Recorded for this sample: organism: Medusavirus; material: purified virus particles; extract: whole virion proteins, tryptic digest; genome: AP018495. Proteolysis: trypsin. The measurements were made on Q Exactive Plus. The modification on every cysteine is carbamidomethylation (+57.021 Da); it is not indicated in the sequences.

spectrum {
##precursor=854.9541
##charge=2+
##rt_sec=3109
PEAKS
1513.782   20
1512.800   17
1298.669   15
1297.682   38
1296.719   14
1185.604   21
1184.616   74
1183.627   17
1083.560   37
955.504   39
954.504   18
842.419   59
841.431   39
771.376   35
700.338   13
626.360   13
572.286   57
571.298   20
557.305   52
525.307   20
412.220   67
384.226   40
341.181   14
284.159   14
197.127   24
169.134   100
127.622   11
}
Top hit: PVSGALTQLAAQ(deam)GPQNR, uncertain, 60%; alternatively PVSGALTQLAAQGPQ(deam)NR, outside chance, 30%; alternatively PVSGALTQLAAQGPQN(deam)R, outside chance, 5%
The fragments leave the site open.
Interpreted peaks for the first candidate:
y5	571.298
y6	700.338
y7	771.376
y8	842.419
y9	955.504
y10	1083.560
y11	1184.616
y12	1297.682
y15	1512.800
b2	197.127
b3	284.159
b4	341.181
b5	412.220
b6	525.307
b7	626.360
a2	169.134
a5	384.226